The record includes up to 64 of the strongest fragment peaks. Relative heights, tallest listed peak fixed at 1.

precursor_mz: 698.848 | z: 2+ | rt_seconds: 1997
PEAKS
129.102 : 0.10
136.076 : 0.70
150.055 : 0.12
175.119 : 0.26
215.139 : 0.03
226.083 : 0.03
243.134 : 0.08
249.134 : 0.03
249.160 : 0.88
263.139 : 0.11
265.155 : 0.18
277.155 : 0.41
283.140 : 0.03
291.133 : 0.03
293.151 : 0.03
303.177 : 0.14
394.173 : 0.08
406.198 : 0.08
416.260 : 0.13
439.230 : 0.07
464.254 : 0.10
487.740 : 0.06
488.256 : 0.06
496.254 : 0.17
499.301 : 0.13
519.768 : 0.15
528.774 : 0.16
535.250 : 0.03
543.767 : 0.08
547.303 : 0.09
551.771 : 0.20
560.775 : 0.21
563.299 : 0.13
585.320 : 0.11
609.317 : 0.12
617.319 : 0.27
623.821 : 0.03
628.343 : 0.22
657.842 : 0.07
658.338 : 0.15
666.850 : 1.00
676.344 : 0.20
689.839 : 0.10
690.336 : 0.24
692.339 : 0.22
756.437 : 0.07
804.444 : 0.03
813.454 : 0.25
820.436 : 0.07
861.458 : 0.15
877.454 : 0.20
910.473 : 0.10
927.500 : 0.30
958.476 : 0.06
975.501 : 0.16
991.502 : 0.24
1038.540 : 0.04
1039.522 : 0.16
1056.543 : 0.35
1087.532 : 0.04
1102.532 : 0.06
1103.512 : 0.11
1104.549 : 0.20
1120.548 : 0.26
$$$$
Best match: YLENGKEM(ox)LQR
Estimated probability: 0.99
Elemental formula: C59H97N17O20S | Theoretical neutral mass: 1395.6816 Da | Matched intensity: 75% | Bond coverage: 10 of 10 | From protein: HLA class I histocompatibility antigen, alpha chain G (HLA-G, P17693) | Organism: Homo sapiens | Order not shown by the fragments: none
Interpreted peaks: {"136.076": "imm Y", "175.119": "y1", "215.139": "int LE-CO", "243.134": "int LE", "249.160": "a2", "277.155": "b2", "303.177": "y2", "406.198": "b3", "416.260": "y3", "439.230": "y7++", "464.254": "y8-CH4SO++", "487.740": "y8-NH3++", "496.254": "y8++", "499.301": "y4-CH4SO", "528.774": "y9-CH4SO++", "551.771": "y9-H2O++", "560.775": "y9++", "563.299": "y4", "585.320": "y10-CH4SO++", "617.319": "y10++", "628.343": "y5-CH4SO", "666.850": "precursor-CH4SO++", "689.839": "precursor-H2O++", "690.336": "precursor-NH3++", "692.339": "y5", "756.437": "y6-CH4SO", "813.454": "y7-CH4SO", "820.436": "y6", "877.454": "y7", "927.500": "y8-CH4SO", "991.502": "y8", "1056.543": "y9-CH4SO", "1102.532": "y9-H2O", "1103.512": "y9-NH3", "1120.548": "y9"}

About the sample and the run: The sample originates from Homo sapiens. The enzyme used for digestion was trypsin. Fragmented using HCD.